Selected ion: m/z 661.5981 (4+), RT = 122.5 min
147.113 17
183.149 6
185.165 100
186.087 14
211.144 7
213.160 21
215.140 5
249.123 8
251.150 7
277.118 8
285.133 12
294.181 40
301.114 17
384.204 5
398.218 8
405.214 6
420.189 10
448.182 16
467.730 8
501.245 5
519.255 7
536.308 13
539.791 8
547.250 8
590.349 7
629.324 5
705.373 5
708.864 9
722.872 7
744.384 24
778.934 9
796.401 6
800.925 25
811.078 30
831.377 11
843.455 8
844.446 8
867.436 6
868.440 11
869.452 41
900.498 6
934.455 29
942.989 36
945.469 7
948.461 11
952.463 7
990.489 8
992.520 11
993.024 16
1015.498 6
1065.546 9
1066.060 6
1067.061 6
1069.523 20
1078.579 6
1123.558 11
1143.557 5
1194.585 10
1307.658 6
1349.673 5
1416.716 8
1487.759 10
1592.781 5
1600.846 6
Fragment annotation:
- 147.11: y1
- 294.18: y2
- 536.31: y4
- 990.49: y8
- 1416.72: y12
- 708.86: y12^2
- 1487.76: y13
- 744.38: y13^2
- 1600.85: y14
- 800.93: y14^2
- 869.45: y15^2
- 942.99: y16^2
- 992.52: y17^2
- 1066.06: y18^2
- 811.08: y22^3
- 213.16: b2
- 405.21: y3-H2O
- 185.17: a2
- 186.09: GGA internal
- 249.12: EF-CO internal
- 251.15: HL internal
- 277.12: EF internal
- 285.13: FH internal
- 301.11: GGAD internal
- 384.20: VFH internal
- 398.22: FHL internal
- 993.02: y17^2 M+1
Likeliest peptide: LVGGADFVFHLAGVNRPQNDLEFK [very high, 99%]
Modified residues: none
Monoisotopic mass: 2642.3605 Da
Mass error: +1.0 ppm
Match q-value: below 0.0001
Protein match: Capsular polysaccharide synthesis enzyme Cap5F (capF, Q6MME1)
Protein's organism: Bdellovibrio bacteriovorus

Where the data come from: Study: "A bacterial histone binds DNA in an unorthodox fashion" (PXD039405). Conditions of this sample: organism: Bdellovibrio bacteriovorus; material: cells; extract: whole cell extract; method: Q Exactive, HCD, 120 min gradient. The proteins underwent trypsin digestion. MS2 fragmentation method: HCD.